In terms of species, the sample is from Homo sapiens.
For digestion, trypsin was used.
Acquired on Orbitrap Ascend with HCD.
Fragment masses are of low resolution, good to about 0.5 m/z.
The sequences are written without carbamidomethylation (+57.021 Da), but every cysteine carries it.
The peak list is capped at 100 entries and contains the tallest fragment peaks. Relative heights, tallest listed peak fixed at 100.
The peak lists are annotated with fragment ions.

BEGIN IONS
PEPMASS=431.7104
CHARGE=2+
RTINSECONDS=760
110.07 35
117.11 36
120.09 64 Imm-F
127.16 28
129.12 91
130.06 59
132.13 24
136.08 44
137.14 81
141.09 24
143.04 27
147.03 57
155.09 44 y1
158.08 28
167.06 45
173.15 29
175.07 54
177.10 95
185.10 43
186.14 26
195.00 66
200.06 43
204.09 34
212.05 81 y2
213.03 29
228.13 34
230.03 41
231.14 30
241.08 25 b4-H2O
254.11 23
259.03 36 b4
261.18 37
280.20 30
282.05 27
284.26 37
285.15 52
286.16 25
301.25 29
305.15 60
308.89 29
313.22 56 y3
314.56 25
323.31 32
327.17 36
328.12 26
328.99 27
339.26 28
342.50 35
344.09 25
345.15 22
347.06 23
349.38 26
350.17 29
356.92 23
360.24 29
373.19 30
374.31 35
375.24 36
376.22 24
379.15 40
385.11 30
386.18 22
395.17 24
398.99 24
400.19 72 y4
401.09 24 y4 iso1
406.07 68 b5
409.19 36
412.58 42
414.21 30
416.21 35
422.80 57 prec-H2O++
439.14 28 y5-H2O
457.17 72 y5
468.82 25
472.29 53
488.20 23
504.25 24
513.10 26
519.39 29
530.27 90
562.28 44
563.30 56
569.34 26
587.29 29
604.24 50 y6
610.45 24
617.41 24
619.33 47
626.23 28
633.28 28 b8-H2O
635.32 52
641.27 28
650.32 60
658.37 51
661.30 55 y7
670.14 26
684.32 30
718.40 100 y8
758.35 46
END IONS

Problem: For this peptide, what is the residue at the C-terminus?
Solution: Lysine, i.e. K.

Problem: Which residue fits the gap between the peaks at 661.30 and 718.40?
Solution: The spacing comes out at 57.10. That corresponds to glycine (G), residue mass 57.02.

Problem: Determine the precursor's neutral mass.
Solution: Neutral mass: 861.406 Da; formula: (m/z − 1.00728) × 2.

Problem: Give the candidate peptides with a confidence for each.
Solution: GSGGFGSTGK[+8.0142]
Assignment confidence: 99%

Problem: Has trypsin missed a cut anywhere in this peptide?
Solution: Missed cleavages: none.